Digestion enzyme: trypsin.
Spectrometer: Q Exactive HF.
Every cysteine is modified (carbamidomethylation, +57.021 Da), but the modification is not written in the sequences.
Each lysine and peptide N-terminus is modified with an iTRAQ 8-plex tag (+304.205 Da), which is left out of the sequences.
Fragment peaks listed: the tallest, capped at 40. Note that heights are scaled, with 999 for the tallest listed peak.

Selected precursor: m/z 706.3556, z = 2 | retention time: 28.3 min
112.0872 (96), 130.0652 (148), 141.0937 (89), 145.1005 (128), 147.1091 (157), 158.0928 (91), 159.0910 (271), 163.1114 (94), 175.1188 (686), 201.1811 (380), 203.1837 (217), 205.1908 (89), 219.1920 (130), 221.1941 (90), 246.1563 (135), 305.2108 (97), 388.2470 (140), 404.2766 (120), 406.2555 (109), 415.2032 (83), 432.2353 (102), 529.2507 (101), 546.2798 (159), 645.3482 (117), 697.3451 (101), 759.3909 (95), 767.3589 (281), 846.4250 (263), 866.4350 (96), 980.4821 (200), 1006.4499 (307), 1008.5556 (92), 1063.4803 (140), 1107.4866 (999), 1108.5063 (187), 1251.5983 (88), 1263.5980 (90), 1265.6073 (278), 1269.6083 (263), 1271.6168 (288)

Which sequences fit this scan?
TCSNVNWAR
Estimated probability: 0.99
Close rivals: none in contention

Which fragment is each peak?
175.1188 y1+
1006.4499 y8+
767.3589 b4+
159.0910 Imm-W
846.4250 y7+
980.4821 b6+
546.2798 y4+
246.1563 y2+
645.3482 y5+
406.2555 b1+
432.2353 y3+
697.3451 precursor-H2O++
529.2507 y4-NH3+
305.2108 cleaved tag
866.4350 b5+
112.0872 Imm-R-NH3
759.3909 y6+
158.0928 y1-NH3+

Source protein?
Zinc finger Ran-binding domain-containing protein 2 (ZRANB2, A0A452E095), residues 73 to 81; it is shared, with other genes numbering 3.

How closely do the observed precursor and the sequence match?
Error in ppm: -1.0 (calculated m/z 706.3563).

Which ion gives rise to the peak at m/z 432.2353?
That peak, m/z 432.2353, is y3+: the last 3 residues (WAR), charge 1+.

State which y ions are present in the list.
y1, y2, y3, y4, y5, y6, y7 and y8.